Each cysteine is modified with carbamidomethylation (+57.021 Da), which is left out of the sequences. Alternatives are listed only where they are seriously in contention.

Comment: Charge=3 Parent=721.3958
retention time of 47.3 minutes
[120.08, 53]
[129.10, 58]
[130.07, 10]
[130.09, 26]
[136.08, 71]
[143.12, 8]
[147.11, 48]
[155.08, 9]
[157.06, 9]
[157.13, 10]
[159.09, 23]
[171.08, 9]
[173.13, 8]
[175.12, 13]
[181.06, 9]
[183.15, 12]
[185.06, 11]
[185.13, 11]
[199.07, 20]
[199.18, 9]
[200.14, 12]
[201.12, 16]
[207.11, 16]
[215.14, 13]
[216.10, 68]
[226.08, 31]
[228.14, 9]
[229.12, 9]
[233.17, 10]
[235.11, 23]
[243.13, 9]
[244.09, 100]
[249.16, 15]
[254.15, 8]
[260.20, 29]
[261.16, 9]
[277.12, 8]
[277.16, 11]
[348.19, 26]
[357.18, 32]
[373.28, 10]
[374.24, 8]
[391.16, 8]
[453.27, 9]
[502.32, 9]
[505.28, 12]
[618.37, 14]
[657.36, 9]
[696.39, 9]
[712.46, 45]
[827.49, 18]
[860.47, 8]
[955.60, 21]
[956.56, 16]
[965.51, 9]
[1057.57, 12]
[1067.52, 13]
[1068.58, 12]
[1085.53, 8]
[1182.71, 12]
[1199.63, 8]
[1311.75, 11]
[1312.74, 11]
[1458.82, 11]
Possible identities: {"NEIAYLFENIKDPIELIK": "confident"}
Share of listed intensity explained: 70%; Backbone bonds with an ion: 11 of 17; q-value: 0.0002; Residues whose order the peaks leave open: N1-E2, A4-L6, N9-K11, P13-I14
Interpreted peaks:
[120.08, 53] <F immonium>
[129.10, 58] <y_1-H2O>
[130.07, 10] <?>
[130.09, 26] <y_1-NH3>
[136.08, 71] <Y immonium>
[143.12, 8] <?>
[147.11, 48] <y_1>
[155.08, 9] <?>
[157.06, 9] <?>
[157.13, 10] <internal IA-CO>
[159.09, 23] <?>
[171.08, 9] <?>
[173.13, 8] <?>
[175.12, 13] <?>
[181.06, 9] <?>
[183.15, 12] <?>
[185.06, 11] <?>
[185.13, 11] <internal IA>
[199.07, 20] <?>
[199.18, 9] <?>
[200.14, 12] <internal NI-CO>
[201.12, 16] <?>
[207.11, 16] <internal AY-CO>
[215.14, 13] <internal EI-CO>
[216.10, 68] <a_2>
[226.08, 31] <b_2-H2O>
[228.14, 9] <internal NI>
[229.12, 9] <?>
[233.17, 10] <internal LF-CO>
[235.11, 23] <internal AY>
[243.13, 9] <internal EI>
[244.09, 100] <b_2>
[249.16, 15] <internal YL-CO>
[254.15, 8] <?>
[260.20, 29] <y_2>
[261.16, 9] <internal LF>
[277.12, 8] <internal FE>
[277.16, 11] <internal YL>
[348.19, 26] <internal IAY>
[357.18, 32] <b_3>
[373.28, 10] <y_3>
[374.24, 8] <?>
[391.16, 8] <internal FEN>
[453.27, 9] <internal PIEL>
[502.32, 9] <y_4>
[505.28, 12] <?>
[618.37, 14] <?>
[657.36, 9] <?>
[696.39, 9] <?>
[712.46, 45] <y_6>
[827.49, 18] <y_7>
[860.47, 8] <?>
[955.60, 21] <?>
[956.56, 16] <?>
[965.51, 9] <?>
[1057.57, 12] <?>
[1067.52, 13] <?>
[1068.58, 12] <?>
[1085.53, 8] <?>
[1182.71, 12] <y_10>
[1199.63, 8] <?>
[1311.75, 11] <y_11>
[1312.74, 11] <?>
[1458.82, 11] <y_12>

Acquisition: Digestion of the proteins employed trypsin. Spectra were acquired by HCD fragmentation; the instrument was Q Exactive HF.